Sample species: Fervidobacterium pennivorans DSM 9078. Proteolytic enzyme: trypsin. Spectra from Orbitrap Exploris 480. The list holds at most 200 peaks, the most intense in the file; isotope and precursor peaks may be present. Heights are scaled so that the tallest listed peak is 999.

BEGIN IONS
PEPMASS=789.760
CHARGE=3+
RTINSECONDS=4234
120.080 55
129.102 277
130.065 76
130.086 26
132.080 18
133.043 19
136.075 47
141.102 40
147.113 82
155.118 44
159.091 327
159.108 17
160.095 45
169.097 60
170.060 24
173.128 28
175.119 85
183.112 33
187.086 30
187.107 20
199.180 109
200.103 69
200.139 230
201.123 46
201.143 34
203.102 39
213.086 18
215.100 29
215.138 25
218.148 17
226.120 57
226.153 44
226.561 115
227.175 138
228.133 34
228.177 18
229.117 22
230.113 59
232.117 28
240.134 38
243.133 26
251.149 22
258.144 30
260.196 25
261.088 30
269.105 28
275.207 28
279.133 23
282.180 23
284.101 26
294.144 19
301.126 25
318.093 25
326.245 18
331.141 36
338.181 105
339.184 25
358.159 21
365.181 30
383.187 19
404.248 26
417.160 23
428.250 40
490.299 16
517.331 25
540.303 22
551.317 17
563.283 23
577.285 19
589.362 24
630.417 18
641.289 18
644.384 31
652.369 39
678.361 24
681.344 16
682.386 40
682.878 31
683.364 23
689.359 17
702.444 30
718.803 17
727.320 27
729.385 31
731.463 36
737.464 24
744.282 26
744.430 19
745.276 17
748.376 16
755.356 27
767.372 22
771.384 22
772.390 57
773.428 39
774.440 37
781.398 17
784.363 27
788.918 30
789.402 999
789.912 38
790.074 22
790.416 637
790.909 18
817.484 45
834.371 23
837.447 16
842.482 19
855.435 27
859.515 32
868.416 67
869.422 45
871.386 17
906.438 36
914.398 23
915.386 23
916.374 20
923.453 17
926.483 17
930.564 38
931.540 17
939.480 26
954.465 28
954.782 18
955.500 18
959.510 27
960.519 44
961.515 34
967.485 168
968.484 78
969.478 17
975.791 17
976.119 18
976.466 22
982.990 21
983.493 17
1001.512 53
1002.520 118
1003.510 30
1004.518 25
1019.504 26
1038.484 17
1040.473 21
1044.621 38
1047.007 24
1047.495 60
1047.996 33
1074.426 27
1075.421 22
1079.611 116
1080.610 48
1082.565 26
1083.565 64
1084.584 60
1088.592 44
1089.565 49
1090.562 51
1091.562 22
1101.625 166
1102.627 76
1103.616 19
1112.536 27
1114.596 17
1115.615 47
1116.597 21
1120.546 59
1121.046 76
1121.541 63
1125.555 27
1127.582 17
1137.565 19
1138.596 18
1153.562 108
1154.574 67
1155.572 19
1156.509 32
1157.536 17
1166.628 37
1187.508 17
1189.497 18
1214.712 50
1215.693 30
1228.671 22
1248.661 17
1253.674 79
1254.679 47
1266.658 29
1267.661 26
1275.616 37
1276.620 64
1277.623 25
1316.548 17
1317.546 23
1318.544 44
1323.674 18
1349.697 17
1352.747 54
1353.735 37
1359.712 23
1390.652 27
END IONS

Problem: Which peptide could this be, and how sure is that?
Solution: {"ISGLSHGTDVWLGNAQTLIEKK": "99%"}

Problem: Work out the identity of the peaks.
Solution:
- y1-18, 129.102
- y1-17, 130.086
- y1, 147.113
- immonium W, 159.091
- immonium W isotope, 160.095
- a2, 173.128
- b2-18, 183.112
- b2, 201.123
- b3-18, 240.134
- b3, 258.144
- y2, 275.207
- internal LSH, 338.181
- internal LSH isotope, 339.184
- y3, 404.248
- y4, 517.331
- y10(2+), 551.317
- b11(2+), 577.285
- y5, 630.417
- y6, 731.463
- y7, 859.515
- b9, 868.416
- b9 isotope, 869.422
- y8, 930.564
- y17(2+), 955.500
- b10, 967.485
- b10 isotope, 968.484
- y10-17, 1084.584
- y10, 1101.625
- y10 isotope, 1102.627
- y21(2+), 1127.582
- b11, 1153.562
- b11 isotope, 1154.574
- b11 2nd isotope, 1155.572
- y11, 1214.712
- b12, 1266.658
- b12 isotope, 1267.661
- b13, 1323.674

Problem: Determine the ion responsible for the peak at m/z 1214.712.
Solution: It is y11 at m/z 1214.712: the last 11 residues (LGNAQTLIEKK), charge 1+.

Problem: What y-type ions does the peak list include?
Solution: y1, y2, y3, y4, y5, y6, y7, y8, y10, y11, y17 and y21.

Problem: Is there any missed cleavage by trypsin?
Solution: 1 in total, after K21.